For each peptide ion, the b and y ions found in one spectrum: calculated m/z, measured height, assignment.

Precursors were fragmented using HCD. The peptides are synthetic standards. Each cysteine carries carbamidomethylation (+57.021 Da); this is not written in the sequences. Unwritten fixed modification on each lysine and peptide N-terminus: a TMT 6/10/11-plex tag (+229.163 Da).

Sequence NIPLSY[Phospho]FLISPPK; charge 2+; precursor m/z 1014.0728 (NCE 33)
	m_z: 344.213 intensity: 31 ion: b1
	m_z: 376.276 intensity: 29 ion: y1
	m_z: 457.297 intensity: 78 ion: b2
	m_z: 473.328 intensity: 16 ion: y2
	m_z: 570.381 intensity: 100 ion: y3
	m_z: 657.413 intensity: 59 ion: y4
	m_z: 667.434 intensity: 12 ion: b4
	m_z: 754.466 intensity: 4 ion: b5
	m_z: 770.497 intensity: 7 ion: y5
	m_z: 883.581 intensity: 3 ion: y6
	m_z: 1144.564 intensity: 8 ion: b7
	m_z: 1257.648 intensity: 12 ion: b8
	m_z: 1360.712 intensity: 5 ion: y9
	m_z: 1370.732 intensity: 18 ion: b9
	m_z: 1457.764 intensity: 5 ion: b10
	m_z: 1570.848 intensity: 20 ion: y11

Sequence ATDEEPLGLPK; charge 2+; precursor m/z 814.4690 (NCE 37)
	m_z: 301.207 intensity: 14 ion: b1
	m_z: 376.276 intensity: 10 ion: y1
	m_z: 402.255 intensity: 7 ion: b2
	m_z: 473.328 intensity: 100 ion: y2
	m_z: 517.282 intensity: 41 ion: b3
	m_z: 586.413 intensity: 6 ion: y3
	m_z: 643.434 intensity: 14 ion: y4
	m_z: 646.325 intensity: 23 ion: b4
	m_z: 756.518 intensity: 3 ion: y5
	m_z: 775.367 intensity: 42 ion: b5
	m_z: 853.571 intensity: 19 ion: y6
	m_z: 872.420 intensity: 7 ion: b6
	m_z: 982.613 intensity: 2 ion: y7
	m_z: 985.504 intensity: 9 ion: b7
	m_z: 1042.525 intensity: 23 ion: b8
	m_z: 1111.656 intensity: 3 ion: y8
	m_z: 1155.609 intensity: 12 ion: b9
	m_z: 1327.731 intensity: 1 ion: y10

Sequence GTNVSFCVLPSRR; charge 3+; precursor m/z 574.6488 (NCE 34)
	m_z: 175.119 intensity: 100 ion: y1
	m_z: 258.156 intensity: 18 ion: y4++
	m_z: 287.192 intensity: 8 ion: b1
	m_z: 314.698 intensity: 15 ion: y5++
	m_z: 331.220 intensity: 5 ion: y2
	m_z: 364.232 intensity: 7 ion: y6++
	m_z: 388.239 intensity: 9 ion: b2
	m_z: 444.248 intensity: 8 ion: y7++
	m_z: 502.282 intensity: 84 ion: b3
	m_z: 515.305 intensity: 54 ion: y4
	m_z: 517.782 intensity: 8 ion: y8++
	m_z: 561.298 intensity: 8 ion: y9++
	m_z: 601.351 intensity: 55 ion: b4
	m_z: 610.832 intensity: 11 ion: y10++
	m_z: 628.389 intensity: 26 ion: y5
	m_z: 688.383 intensity: 69 ion: b5
	m_z: 718.377 intensity: 4 ion: y12++
	m_z: 727.457 intensity: 12 ion: y6
	m_z: 774.414 intensity: 23 ion: b12++
	m_z: 835.451 intensity: 40 ion: b6
	m_z: 887.488 intensity: 11 ion: y7
	m_z: 995.482 intensity: 33 ion: b7
	m_z: 1034.556 intensity: 5 ion: y8
	m_z: 1094.550 intensity: 14 ion: b8
	m_z: 1121.588 intensity: 5 ion: y9
	m_z: 1207.634 intensity: 6 ion: b9

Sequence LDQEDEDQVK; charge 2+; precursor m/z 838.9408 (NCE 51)
	m_z: 343.254 intensity: 37 ion: b1
	m_z: 376.276 intensity: 34 ion: y1
	m_z: 458.281 intensity: 100 ion: b2
	m_z: 586.340 intensity: 13 ion: b3
	m_z: 603.403 intensity: 3 ion: y3
	m_z: 715.382 intensity: 6 ion: b4
	m_z: 830.409 intensity: 12 ion: b5
	m_z: 959.452 intensity: 2 ion: b6
	m_z: 1074.479 intensity: 4 ion: b7